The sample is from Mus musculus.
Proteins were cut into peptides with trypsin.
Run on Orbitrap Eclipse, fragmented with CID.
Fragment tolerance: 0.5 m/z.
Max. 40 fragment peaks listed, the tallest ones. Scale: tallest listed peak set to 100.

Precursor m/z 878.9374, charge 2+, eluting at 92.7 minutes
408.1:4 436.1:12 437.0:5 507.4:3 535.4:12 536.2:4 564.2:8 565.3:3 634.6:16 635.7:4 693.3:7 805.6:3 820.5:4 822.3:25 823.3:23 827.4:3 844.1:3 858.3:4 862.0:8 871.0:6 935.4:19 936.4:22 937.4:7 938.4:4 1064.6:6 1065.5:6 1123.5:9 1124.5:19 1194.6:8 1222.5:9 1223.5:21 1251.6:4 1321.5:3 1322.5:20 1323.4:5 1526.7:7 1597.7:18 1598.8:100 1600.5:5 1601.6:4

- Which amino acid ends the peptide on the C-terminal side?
  R (arginine).

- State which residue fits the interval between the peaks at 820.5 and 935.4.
  Observed 114.9, residue mass 115.0, matched to aspartate (D).

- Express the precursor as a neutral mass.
  1755.860 Da, which is the difference m/z − 1.00728 multiplied by 2.

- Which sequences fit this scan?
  {"[+304.2071]-MVVWDEEGFQGR": "99%"}

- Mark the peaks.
  y5 (564.2) | y6 (693.3) | y7 (822.3) | y9 (1123.5) | y10 (1222.5) | y11 (1321.5) | b1 (436.1) | b2 (535.4) | b4 (820.5) | b5 (935.4) | b6 (1064.6) | a1 (408.1) | b1 13C (437.0) | b2 13C (536.2) | y5 13C (565.3)